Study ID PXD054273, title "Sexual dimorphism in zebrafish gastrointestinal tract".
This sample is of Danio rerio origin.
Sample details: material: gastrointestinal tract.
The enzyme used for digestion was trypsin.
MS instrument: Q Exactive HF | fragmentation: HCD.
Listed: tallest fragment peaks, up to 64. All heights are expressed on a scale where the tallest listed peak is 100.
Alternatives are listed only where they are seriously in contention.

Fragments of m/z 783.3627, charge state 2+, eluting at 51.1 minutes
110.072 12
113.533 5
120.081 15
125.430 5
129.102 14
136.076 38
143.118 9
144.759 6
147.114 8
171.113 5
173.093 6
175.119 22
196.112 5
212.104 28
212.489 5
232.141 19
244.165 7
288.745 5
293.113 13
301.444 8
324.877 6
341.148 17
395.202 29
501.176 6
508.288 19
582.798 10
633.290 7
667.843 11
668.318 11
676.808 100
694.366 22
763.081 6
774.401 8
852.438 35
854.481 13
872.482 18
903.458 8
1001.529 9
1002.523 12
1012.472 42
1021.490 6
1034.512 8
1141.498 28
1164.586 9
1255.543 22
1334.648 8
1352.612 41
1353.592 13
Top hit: GGVPNEC(cam)GTWLYGR [99%]
Monoisotopic mass: 1564.7093 Da; Precursor error: +1.0 ppm; Bond coverage: 10 of 13; Source protein: Si:dkey-256h2.1 (si:dkey-256h2.1, F1Q727); Protein positions: 591-604; Organism: Danio rerio; Precursor neutral mass: 1564.711 Da
What each peak is:
  676.808 y11++
  1012.472 y8
  1352.612 y11
  136.076 Y immonium
  852.438 y7
  395.202 y3
  212.104 internal-PN
  1141.498 y9
  1255.543 y10
  694.366 y5
  175.119 y1
  232.141 y2
  508.288 y4
  341.148 internal-PNE
  501.176 internal-PNEC(cam)
  196.112 b3-H2O